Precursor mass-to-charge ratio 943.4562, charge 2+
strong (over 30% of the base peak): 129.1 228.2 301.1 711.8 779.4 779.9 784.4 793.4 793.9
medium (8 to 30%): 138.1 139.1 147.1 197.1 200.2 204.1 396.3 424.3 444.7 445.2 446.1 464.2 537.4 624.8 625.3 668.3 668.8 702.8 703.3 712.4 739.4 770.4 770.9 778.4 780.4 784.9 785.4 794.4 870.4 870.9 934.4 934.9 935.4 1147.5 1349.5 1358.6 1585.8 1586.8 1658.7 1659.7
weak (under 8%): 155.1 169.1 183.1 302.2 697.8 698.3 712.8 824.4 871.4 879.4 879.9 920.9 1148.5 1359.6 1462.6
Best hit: unknown
Measured neutral mass: 1884.898 Da

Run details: Sample origin: Oryza sativa. Source instrument: LTQ Orbitrap Velos. Fragments were measured at unit resolution, so match them within 0.5 m/z.